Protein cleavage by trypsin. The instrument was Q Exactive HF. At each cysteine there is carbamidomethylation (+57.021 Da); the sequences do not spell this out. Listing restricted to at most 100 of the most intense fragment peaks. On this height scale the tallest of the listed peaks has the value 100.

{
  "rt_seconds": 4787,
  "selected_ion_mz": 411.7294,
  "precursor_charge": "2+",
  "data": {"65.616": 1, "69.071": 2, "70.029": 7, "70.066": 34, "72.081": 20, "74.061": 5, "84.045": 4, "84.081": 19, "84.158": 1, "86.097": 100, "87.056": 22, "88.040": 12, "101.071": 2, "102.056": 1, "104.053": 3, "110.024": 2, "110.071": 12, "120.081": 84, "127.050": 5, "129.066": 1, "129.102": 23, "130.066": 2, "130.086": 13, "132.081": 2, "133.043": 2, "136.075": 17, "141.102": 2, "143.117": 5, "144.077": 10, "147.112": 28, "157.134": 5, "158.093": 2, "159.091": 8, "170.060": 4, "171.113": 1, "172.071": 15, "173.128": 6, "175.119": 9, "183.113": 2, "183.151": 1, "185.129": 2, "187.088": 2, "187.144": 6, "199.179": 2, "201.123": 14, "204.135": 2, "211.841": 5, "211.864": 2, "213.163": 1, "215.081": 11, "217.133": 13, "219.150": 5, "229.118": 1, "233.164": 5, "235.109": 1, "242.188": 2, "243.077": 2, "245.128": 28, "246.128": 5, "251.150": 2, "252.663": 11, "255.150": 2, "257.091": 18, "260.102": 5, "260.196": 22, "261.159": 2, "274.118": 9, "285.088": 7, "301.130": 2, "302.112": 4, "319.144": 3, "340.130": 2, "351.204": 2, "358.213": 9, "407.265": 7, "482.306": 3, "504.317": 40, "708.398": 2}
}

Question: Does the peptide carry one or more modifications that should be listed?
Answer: Nope.

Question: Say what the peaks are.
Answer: {"147.112": "y1", "260.196": "y2", "407.265": "y3", "504.317": "y4", "252.663": "y4 2+", "172.071": "b2", "129.102": "y1-H2O", "130.086": "y1-NH3", "242.188": "y2-H2O", "301.130": "b3-H2O", "302.112": "b3-NH3", "87.056": "a1", "144.077": "a2", "217.133": "FP-CO internal", "233.164": "FL-CO internal", "245.128": "FP internal", "261.159": "FL internal", "358.213": "PFL internal", "70.066": "imm P", "84.081": "imm K-NH3", "86.097": "imm L/I", "120.081": "imm F"}

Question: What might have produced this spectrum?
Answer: NGFPFLK
Confidence: 0.99

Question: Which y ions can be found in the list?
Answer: y1, y2, y3 and y4.